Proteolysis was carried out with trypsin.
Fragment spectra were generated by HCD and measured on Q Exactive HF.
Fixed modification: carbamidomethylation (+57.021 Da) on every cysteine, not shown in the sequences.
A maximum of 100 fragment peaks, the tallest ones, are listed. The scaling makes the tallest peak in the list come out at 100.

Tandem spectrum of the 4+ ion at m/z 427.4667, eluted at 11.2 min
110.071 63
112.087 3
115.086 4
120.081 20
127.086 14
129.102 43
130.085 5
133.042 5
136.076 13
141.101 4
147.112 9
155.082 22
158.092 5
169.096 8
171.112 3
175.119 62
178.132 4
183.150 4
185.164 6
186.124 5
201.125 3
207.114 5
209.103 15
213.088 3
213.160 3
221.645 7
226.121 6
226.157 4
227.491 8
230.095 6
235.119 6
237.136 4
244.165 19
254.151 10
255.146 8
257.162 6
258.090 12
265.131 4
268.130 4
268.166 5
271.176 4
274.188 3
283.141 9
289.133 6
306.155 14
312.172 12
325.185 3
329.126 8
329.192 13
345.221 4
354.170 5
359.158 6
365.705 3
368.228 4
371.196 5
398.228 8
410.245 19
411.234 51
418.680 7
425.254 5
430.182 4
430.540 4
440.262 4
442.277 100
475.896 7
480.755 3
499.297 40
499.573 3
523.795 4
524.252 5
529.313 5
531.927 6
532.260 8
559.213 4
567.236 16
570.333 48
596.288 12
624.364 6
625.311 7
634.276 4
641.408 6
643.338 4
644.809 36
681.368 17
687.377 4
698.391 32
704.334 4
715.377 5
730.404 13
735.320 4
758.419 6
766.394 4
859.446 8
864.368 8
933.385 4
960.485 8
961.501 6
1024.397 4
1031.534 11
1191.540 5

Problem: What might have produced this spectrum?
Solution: LPAHPCATECKPAVR (0.99)

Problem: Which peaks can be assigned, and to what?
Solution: 175.119: y1 | 274.188: y2 | 345.221: y3 | 442.277: y4 | 221.645: y4(2+) | 730.404: y6 | 365.705: y6(2+) | 859.446: y7 | 960.485: y8 | 480.755: y8(2+) | 1031.534: y9 | 596.288: y10(2+) | 644.809: y11(2+) | 475.896: y12(3+) | 499.573: y13(3+) | 531.927: y14(3+) | 158.092: y1-NH3 | 257.162: y2-NH3 | 425.254: y4-NH3 | 704.334: y12-H2O(2+) | 183.150: a2 | 268.166: internal PAV | 306.155: internal PAH | 329.126: internal PCA | 634.276: internal PAHPCA | 110.071: immonium H | 112.087: immonium R-NH3 | 133.042: immonium C(cam) | 532.260: y14(3+) isotope
Another precursor seems to contribute: GPQAGLGPR, 2+, precursor 426.74. Ions: 155.082: b2 | 283.141: b3 | 329.192: y3 | 499.297: y5 | 570.333: y6 | 698.391: y7